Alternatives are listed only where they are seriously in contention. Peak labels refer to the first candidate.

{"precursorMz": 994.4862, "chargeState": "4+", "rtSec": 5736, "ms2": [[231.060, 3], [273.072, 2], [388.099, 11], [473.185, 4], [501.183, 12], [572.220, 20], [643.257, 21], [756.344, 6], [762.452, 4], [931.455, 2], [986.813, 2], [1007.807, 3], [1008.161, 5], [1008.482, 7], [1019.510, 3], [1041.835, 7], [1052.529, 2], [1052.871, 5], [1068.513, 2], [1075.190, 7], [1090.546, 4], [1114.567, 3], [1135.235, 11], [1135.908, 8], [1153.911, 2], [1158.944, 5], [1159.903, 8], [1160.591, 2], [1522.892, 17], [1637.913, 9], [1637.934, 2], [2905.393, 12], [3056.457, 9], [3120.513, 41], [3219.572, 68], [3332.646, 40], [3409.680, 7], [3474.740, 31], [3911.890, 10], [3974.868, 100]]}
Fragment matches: 231.060 internal-DD, 273.072 b2, 388.099 b3, 473.185 a4, 501.183 b4, 572.220 b5, 643.257 b6, 756.344 b7, 931.455 y27^3, 1007.807 y29^3, 1135.235 y33^3, 1522.892 y14, 1637.934 y15, 3120.513 y30, 3219.572 y31, 3332.646 y32, 3474.740 y34
Plausible peptides:
#1 [Acetyl]-DDDIAALVVDNGSGM[Oxidation]C[Carbamidomethyl]KAGFAGDDAPRAVFPSIVGRPR [90%]
Calculated mass: 3973.9051 Da
Precursor error: +2.7 ppm
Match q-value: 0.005
Neutral mass: 3973.916 Da

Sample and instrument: Derived from Mus musculus. Digest: trypsin. Data were collected on Q Exactive.